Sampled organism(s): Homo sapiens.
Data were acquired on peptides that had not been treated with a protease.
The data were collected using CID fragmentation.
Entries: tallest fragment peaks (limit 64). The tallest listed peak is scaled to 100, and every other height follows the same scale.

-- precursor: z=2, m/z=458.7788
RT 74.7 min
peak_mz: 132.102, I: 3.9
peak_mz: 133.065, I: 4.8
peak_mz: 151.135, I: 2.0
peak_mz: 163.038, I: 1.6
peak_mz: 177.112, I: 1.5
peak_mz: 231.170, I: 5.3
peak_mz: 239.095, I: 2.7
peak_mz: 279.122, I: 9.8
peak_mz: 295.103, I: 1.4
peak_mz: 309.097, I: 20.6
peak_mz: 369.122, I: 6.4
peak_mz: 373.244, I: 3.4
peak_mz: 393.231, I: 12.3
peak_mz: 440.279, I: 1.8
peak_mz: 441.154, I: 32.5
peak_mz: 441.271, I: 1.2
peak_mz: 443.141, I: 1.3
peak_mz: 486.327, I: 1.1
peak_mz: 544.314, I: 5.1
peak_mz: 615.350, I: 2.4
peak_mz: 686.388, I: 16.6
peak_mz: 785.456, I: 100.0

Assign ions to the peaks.
y1	132.10
y2	231.17
y4	373.24
y5	486.33
b5	544.31
b6	615.35
b7	686.39
b8	785.46

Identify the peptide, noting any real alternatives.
{"APVYLAAVL": "85%", "APVYLAAVI": "15%"}
The sequence fits with Ile and with Leu.

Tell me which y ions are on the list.
y1, y2, y4 and y5.

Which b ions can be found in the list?
b5, b6, b7 and b8.